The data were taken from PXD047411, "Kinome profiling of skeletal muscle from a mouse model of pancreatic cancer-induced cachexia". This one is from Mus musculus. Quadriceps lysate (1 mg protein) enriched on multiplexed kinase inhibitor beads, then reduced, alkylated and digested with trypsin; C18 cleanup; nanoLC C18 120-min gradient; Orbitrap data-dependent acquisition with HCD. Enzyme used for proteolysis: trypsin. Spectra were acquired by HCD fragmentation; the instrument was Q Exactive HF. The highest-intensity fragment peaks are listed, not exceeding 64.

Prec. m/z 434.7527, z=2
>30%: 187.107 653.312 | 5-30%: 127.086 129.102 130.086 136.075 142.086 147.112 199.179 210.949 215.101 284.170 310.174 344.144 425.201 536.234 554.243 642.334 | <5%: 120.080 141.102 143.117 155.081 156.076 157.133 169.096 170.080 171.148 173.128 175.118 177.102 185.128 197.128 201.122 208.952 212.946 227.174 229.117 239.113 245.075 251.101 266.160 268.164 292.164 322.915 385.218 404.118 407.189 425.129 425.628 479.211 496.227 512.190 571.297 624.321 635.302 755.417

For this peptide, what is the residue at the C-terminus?
K, lysine.

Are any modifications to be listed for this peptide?
No, none.

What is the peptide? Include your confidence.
{"LLAWTHK": 0.99}

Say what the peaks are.
147.112 (y1 +K) | 284.170 (y2 +H) | 385.218 (y3 +T) | 571.297 (y4 +W) | 642.334 (y5 +A) | 755.417 (y6 +L) | 227.174 (b2 +LL) | 129.102 (y1-H2O) | 130.086 (y1-NH3) | 266.160 (y2-H2O) | 624.321 (y5-H2O) | 199.179 (a2)

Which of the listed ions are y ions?
y1, y2, y3, y4, y5 and y6.